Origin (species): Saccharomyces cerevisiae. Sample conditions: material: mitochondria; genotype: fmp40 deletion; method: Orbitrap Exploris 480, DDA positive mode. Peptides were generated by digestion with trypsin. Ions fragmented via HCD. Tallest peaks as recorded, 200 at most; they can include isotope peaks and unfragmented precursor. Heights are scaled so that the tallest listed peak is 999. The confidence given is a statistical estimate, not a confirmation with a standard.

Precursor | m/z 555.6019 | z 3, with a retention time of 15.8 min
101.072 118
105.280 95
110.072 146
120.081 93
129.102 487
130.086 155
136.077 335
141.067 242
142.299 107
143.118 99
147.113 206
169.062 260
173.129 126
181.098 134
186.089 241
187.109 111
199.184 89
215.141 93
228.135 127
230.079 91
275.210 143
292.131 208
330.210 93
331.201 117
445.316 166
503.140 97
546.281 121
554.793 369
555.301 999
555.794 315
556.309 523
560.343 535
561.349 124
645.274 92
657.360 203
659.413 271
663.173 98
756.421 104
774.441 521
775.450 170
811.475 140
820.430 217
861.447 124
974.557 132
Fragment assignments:
560.343	y5
774.441	y7
129.102	y1-H2O
659.413	y6
169.062	b2-NH3
186.089	b2
147.113	y1
775.450	y7 isotope
445.316	y4
130.086	y1-NH3
275.210	y2
974.557	y9
561.349	y5 isotope
330.210	y6++
230.079	internal ND
What it could be:
  ANENDM[Oxidation]SIDVN[Deamidated]GIKK (near certain, 99%)
Modified residues: oxidation on M6 and deamidation on N11
Chemical formula: C67H113N19O28S
Theoretical neutral mass: 1663.7723 Da
Error: +6.9 ppm
Intensity explained: 39%
Bonds covered: 8 of 14
Source protein: Iron-sulfur cluster biogenesis chaperone, mitochondrial (SSQ1, Q05931)
Location: 618-632
Measured neutral mass: 1663.784 Da